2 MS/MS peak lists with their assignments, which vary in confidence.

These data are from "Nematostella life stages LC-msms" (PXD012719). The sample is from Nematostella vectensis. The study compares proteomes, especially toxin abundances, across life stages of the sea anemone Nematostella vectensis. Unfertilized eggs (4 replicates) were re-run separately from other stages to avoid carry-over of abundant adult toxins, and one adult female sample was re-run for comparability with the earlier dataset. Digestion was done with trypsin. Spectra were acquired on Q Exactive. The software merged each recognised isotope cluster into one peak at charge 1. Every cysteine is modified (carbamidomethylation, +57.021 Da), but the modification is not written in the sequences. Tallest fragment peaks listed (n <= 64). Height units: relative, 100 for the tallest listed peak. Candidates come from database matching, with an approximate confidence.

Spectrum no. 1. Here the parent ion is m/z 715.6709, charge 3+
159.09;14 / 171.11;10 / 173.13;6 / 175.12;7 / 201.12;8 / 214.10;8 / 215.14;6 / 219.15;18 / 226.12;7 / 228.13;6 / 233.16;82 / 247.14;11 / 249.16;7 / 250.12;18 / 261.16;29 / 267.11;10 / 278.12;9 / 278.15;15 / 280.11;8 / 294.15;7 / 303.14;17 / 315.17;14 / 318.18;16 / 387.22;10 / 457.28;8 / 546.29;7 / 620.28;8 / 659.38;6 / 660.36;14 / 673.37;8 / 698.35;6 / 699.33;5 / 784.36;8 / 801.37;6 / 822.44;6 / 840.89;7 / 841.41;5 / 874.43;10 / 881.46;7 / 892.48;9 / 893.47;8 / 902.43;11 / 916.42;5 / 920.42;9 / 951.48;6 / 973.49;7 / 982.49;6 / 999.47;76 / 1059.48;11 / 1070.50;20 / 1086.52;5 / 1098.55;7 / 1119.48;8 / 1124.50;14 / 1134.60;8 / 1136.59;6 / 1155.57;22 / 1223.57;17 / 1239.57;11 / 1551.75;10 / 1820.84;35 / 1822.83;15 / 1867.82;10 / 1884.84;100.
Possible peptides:
  FLGM[Oxidation]ESAGIHETTYNSIMK (favoured)
Precursor neutral mass: 2143.991 Da
Ions assigned: LG internal at 171.11; SI-28 internal at 173.13; SI internal at 201.12; a2 at 233.16; YN-28 internal at 250.12; b2 at 261.16; YN internal at 278.12; y2 at 278.15; NSI internal at 315.17; b3 at 318.18; y15^2 at 840.89; y18^2 at 999.47; b10 at 1059.48; y9 at 1086.52; y10 at 1223.57; y14 at 1551.75; y17-64 at 1820.84; b17 at 1867.82; y17 at 1884.84

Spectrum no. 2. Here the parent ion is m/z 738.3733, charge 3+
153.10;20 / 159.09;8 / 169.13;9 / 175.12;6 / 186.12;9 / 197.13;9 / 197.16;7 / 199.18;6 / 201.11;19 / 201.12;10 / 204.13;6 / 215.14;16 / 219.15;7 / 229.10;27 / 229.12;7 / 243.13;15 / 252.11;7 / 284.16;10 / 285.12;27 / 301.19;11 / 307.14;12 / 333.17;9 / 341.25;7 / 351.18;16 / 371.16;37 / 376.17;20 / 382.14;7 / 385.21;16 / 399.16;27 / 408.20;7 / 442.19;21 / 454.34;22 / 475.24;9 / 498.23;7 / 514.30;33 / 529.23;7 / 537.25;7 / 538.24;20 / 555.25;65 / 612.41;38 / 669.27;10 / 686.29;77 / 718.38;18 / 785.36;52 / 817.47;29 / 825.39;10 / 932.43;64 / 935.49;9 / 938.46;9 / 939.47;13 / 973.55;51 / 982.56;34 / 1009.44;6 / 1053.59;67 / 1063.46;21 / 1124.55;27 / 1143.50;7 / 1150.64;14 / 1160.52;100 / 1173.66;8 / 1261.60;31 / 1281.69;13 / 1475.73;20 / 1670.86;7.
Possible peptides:
  KVIISAPSADAPMFVMGVNHE (secure)
Precursor error: -1.8 ppm
Protein: Glyceraldehyde-3-phosphate dehydrogenase (NEMVEDRAFT_v1g243086, A7S5Y2)
Precursor neutral mass: 2212.098 Da
Order not fixed by the main ion series: K1-I3, S5-A6, P7-D10, H20-E21
Ions assigned: PM-28 internal at 201.11; IS internal at 201.12; PM internal at 229.10; NH internal at 252.11; y2 at 285.12; b3 at 341.25; VNH internal at 351.18; PSAD internal at 371.16; PMF internal at 376.17; y3-17 at 382.14; y3 at 399.16; GVNH internal at 408.20; PSADA internal at 442.19; b4 at 454.34; PMFV internal at 475.24; y4 at 498.23; y5-18 at 537.25; y5 at 555.25; b6 at 612.41; y6-17 at 669.27; y6 at 686.29; y7 at 785.36; y8 at 932.43; b10 at 982.56; b11 at 1053.59; y9 at 1063.46; y10-17 at 1143.50; b12 at 1150.64; y10 at 1160.52; b13 at 1281.69